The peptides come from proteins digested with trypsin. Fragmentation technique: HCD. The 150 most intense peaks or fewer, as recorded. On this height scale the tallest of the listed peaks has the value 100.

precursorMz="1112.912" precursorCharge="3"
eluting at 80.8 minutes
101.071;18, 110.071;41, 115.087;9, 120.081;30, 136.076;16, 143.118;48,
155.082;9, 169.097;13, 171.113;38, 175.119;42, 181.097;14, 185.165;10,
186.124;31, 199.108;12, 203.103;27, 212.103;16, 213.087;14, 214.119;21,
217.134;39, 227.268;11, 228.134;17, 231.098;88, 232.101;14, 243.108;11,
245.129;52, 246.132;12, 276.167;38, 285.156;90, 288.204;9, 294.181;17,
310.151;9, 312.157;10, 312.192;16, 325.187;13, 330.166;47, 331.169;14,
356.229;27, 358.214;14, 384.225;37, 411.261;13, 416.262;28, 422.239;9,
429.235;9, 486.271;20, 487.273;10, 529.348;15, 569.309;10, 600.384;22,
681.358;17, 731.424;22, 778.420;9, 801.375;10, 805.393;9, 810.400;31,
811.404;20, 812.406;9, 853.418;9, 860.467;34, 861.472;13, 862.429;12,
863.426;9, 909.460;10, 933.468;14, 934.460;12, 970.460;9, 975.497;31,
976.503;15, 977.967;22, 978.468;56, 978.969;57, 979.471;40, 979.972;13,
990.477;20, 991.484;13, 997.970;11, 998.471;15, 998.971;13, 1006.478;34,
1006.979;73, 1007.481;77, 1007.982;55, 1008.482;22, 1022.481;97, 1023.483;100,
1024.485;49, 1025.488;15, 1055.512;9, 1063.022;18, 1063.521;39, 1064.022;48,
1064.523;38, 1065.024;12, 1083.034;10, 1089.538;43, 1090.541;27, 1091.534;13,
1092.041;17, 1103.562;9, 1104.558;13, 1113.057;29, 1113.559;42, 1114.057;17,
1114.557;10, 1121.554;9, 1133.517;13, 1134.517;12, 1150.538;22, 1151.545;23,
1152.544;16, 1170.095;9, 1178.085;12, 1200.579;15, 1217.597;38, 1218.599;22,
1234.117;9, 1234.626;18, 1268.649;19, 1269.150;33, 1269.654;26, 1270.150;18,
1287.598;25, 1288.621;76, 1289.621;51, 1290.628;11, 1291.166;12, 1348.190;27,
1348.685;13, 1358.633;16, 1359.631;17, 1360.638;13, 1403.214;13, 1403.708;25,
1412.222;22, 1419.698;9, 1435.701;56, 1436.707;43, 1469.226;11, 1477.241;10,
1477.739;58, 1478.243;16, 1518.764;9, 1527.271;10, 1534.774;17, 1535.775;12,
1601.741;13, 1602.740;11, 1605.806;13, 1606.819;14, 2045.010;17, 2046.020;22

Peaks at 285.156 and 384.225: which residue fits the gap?
Observed 99.069, residue mass 99.068, matched to valine (V).

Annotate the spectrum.
175.119 -> y1 | 288.204 -> y2 | 416.262 -> y4 | 529.348 -> y5 | 600.384 -> y6 | 731.424 -> y7 | 860.467 -> y8 | 975.497 -> y9 | 1089.538 -> y10 | 1217.597 -> y11 | 1435.701 -> y13 | 1534.774 -> y14 | 1605.806 -> y15 | 2045.010 -> y19 | 1234.117 -> y23 2+ | 1477.241 -> y27 2+ | 171.113 -> b2 | 285.156 -> b3 | 384.225 -> b4 | 1200.579 -> y11-NH3 | 1403.214 -> y26-NH3 2+ | 853.418 -> b8-NH3 | 143.118 -> a2 | 356.229 -> a4 | 310.151 -> internal TAH | 312.157 -> internal PDV | 101.071 -> imm(Q) | 110.071 -> imm(H) | 120.081 -> imm(F) | 861.472 -> y8 isotope | 976.503 -> y9 isotope | 1090.541 -> y10 isotope | 1218.599 -> y11 isotope | 1234.626 -> y23 2+ isotope | 1403.708 -> y26-NH3 2+ isotope | 1436.707 -> y13 isotope | 1535.775 -> y14 isotope | 1606.819 -> y15 isotope | 2046.020 -> y19 isotope

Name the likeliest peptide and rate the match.
* GLNVMQNLLTAHPDVQAVFAQNDEMALGALR | 90%

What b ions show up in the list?
b2, b3 and b4.

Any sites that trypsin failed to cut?
No.

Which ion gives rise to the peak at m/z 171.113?
The peak at m/z 171.113 is assigned to b2, which represents the first 2 residues (GL), charge 1+.

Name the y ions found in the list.
y1, y2, y4, y5, y6, y7, y8, y9, y10, y11, y13, y14, y15, y19, y23 and y27.